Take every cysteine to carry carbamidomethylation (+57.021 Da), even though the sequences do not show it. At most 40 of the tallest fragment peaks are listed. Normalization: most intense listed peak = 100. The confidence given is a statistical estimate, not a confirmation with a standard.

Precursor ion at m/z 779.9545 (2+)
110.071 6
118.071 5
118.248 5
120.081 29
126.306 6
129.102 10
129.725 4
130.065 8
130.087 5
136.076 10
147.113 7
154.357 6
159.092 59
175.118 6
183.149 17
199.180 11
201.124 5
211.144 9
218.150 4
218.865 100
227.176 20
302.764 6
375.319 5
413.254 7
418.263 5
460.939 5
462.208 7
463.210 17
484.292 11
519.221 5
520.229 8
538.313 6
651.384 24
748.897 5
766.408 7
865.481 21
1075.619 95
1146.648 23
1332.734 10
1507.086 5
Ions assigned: 136.076 is Imm-Y, 159.092 is Imm-W, 175.118 is y1, 183.149 is int(PI-CO), 199.180 is a2, 201.124 is int(SL), 211.144 is int(PI), 227.176 is b2, 413.254 is b3, 484.292 is b4, 538.313 is y9^2, 651.384 is y5, 766.408 is y6, 865.481 is y7, 1075.619 is y9, 1146.648 is y10, 1332.734 is y11
Call: LLWAPIVDSLYIR
Posterior probability: 99%
Also possible: none
PTMs: none; Formula: C76H119N17O18; Precursor error: +1.6 ppm; Backbone bonds with an ion: 7 of 12; Order taken from the database: P5-I6, S9-I12

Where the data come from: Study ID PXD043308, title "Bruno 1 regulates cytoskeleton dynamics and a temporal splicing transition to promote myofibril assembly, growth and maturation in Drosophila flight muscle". Species: Drosophila melanogaster. Sample details: material: flight muscle. Enzymatic digestion was performed using trypsin. Mass spectrometer: Q Exactive HF. Fragmentation method: HCD.